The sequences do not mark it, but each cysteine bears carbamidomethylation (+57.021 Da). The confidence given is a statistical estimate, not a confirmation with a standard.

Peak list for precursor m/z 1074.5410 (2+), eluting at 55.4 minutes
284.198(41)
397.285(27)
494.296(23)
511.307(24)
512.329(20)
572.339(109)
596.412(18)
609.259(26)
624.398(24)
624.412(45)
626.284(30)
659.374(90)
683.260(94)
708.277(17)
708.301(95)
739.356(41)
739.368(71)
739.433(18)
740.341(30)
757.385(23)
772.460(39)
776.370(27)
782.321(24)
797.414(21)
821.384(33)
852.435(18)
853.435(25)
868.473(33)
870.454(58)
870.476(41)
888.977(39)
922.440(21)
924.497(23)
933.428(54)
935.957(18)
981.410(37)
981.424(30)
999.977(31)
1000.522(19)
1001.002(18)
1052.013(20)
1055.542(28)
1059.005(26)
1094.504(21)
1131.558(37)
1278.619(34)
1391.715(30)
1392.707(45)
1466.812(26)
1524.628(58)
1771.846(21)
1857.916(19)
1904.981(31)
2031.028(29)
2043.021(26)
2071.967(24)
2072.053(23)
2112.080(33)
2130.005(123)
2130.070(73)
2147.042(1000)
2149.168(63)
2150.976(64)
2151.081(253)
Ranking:
1. ENEIGTIIFDDELSPSQLK	0.90
PTMs: none
Formula: C94H150N22O35
Calculated mass: 2147.0634 Da
Precursor error: +1.9 ppm
Intensity explained: 19%
Backbone bonds with an ion: 7 of 18
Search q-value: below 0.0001
Source protein: GTPase HflX (hflX, A0A3M7TBX2)
Protein's organism: Chryseobacterium nematophagum
Assignments:
mz,ion
572.339,y(5)
659.374,y(6)
772.460,y(7)
1131.558,y(10)
1278.619,y(11)
1391.715,y(12)
1904.981,y(17)
757.385,b(7)
870.454,b(8)
1001.002,y(18)-H2O++
626.284,b(6)-H2O
739.368,b(7)-H2O
740.341,b(7)-NH3
852.435,b(8)-H2O
853.435,b(8)-NH3
1392.707,y(12) isotope

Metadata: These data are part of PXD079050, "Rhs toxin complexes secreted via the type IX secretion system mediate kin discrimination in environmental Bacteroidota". The sample under study is from Chryseobacterium nematophagum. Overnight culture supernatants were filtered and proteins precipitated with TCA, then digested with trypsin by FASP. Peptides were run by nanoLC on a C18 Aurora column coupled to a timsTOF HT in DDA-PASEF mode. Sample conditions: material: culture supernatant (secreted proteins); time: overnight culture; extract: TCA precipitation. Proteolytic enzyme: trypsin. MS instrument: timsTOF HT.